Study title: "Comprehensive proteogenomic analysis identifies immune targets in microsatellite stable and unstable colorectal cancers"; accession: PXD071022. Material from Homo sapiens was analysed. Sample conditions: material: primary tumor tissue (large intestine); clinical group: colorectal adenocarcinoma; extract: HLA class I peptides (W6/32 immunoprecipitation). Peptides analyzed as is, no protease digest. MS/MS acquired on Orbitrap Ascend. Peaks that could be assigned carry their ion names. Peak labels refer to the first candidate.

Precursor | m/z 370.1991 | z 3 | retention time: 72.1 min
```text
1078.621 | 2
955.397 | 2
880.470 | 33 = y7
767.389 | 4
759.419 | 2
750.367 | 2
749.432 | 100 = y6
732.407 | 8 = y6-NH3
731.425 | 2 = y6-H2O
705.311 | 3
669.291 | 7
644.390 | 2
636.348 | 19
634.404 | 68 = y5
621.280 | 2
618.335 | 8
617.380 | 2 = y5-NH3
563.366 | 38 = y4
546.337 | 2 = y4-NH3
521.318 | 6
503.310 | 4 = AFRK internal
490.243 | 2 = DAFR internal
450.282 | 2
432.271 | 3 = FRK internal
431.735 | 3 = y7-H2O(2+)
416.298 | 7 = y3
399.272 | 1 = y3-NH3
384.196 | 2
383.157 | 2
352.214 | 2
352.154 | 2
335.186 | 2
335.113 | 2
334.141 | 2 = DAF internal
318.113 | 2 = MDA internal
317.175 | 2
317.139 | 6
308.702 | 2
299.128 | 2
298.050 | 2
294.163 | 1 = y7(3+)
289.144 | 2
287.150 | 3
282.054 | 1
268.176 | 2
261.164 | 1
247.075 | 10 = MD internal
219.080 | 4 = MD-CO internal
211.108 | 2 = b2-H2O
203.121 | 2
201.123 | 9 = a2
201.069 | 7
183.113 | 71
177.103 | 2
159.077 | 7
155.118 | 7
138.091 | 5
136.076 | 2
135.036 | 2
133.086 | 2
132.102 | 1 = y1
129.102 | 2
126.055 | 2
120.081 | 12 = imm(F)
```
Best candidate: EVMDAFRKI
Probability: 99%
Close rivals: none
Molecular formula: C49H81N13O14S
Calculated mass: 1107.5747 Da
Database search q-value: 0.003
Protein match: Transcriptional adapter 3 (TADA3, O75528)
Taxon: Homo sapiens
Observed mass: 1107.575 Da